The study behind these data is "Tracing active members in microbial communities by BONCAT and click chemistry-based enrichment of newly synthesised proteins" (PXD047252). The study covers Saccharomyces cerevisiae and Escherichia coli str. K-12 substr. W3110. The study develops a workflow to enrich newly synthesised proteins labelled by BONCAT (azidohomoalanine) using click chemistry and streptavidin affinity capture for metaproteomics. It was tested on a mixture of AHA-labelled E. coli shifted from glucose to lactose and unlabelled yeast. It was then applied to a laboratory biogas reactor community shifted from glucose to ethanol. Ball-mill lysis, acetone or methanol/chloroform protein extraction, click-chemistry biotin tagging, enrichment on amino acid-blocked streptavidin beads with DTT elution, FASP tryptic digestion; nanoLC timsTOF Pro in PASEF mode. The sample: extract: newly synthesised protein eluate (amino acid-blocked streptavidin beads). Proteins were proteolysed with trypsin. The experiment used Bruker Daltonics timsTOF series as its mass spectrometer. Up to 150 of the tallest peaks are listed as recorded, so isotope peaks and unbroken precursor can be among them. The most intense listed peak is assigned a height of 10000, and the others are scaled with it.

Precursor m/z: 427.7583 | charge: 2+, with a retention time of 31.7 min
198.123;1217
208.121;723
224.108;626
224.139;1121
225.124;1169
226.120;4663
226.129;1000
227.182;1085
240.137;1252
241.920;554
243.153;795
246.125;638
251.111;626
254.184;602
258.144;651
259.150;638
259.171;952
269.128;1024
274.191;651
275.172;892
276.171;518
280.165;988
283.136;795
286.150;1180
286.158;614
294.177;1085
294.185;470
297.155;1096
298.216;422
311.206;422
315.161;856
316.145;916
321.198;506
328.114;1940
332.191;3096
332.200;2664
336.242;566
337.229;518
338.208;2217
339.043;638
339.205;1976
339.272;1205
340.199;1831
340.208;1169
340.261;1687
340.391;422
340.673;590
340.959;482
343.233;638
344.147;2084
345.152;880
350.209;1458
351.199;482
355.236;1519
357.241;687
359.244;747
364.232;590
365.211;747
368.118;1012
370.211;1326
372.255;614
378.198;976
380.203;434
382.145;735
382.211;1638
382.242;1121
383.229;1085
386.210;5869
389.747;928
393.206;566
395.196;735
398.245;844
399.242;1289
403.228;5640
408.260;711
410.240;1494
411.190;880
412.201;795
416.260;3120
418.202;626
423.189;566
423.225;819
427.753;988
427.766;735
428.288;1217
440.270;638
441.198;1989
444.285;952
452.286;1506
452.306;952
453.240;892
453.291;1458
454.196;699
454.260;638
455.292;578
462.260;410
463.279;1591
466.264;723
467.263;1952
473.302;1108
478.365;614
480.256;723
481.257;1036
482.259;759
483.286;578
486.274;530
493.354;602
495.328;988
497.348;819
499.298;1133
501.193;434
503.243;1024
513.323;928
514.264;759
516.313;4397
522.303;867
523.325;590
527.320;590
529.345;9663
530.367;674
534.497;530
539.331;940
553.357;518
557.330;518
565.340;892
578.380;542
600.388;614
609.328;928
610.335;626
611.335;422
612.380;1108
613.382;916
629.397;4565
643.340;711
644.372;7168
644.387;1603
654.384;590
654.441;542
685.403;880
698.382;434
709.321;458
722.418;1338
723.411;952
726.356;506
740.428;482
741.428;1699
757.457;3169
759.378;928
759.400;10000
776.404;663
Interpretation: PQLLAGQK (very strong)
Chemical formula: C38H67N11O11
Explained intensity: 24%
Bonds covered: 6 of 7
Protein's organism: Escherichia coli
Termini: one end was not made by the enzyme
Ion assignments:
m/z 275.172: y_2
m/z 332.191: y_3
m/z 403.228: y_4
m/z 516.313: y_5
m/z 629.397: y_6
m/z 757.457: y_7
m/z 226.120: b_2
m/z 339.205: b_3
m/z 452.286: b_4
m/z 523.325: b_5
m/z 258.144: y_2-17
m/z 315.161: y_3-17
m/z 386.210: y_4-17
m/z 612.380: y_6-17
m/z 740.428: y_7-17
m/z 321.198: b_3-18
m/z 198.123: a_2
m/z 311.206: a_3
m/z 495.328: a_5
m/z 355.236: internal-QLL
m/z 613.382: y_6-17 13C